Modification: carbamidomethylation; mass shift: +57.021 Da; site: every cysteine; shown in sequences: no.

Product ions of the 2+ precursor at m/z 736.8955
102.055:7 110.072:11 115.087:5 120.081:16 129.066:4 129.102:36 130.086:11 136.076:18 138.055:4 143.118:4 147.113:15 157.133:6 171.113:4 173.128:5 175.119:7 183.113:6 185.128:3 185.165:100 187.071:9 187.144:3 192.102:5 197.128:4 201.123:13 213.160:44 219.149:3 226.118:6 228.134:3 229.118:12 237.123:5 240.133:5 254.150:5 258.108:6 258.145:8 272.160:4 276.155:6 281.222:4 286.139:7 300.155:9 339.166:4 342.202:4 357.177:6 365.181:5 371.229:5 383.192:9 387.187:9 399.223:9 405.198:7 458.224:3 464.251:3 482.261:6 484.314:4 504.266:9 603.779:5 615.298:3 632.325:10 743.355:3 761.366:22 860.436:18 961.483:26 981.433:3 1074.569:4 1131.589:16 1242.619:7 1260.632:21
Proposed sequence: LVEGLTVEQVEEK
Assignment confidence: 99%
Other contenders: none found
Modifications: none | Theoretical neutral mass: 1471.7770 Da | Share of listed intensity explained: 78% | Cleavages seen: 11 of 12 | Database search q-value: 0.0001 | Organism: Roseburia intestinalis | Residues whose order the peaks leave open: L1-V2
What each peak is: 147.113 y1, 276.155 y2, 405.198 y3, 504.266 y4, 632.325 y5, 761.366 y6, 860.436 y7, 961.483 y8, 1074.569 y9, 1131.589 y10, 1260.632 y11, 213.160 b2, 342.202 b3, 399.223 b4, 129.102 y1-H2O, 130.086 y1-NH3, 258.145 y2-H2O, 387.187 y3-H2O, 615.298 y5-NH3, 743.355 y6-H2O, 1242.619 y11-H2O, 185.165 a2, 371.229 a4, 143.118 internal GL-CO, 171.113 internal GL, 173.128 internal TV-CO, 183.113 internal TV-H2O, 187.071 internal EG, 201.123 internal TV, 228.134 internal QV, 229.118 internal VE, 254.150 internal GLT-H2O, 258.108 internal EQ, 272.160 internal GLT, 286.139 internal VEG, 300.155 internal EGL, 339.166 internal VEQ-H2O, 357.177 internal VEQ, 458.224 internal TVEQ, 102.055 Imm-E

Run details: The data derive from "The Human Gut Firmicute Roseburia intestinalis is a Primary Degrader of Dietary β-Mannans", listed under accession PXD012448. Organism of origin: Roseburia intestinalis L1-82. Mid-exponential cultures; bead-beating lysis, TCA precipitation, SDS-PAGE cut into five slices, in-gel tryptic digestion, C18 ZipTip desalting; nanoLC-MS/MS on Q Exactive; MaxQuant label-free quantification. Experimental condition: strain: L1-82; genome: PRJNA30005; medium: YCFA with 0.5% glucose; time: mid-exponential phase. Digestion: trypsin. The measurements used Q Exactive as the mass spectrometer and HCD for fragmentation.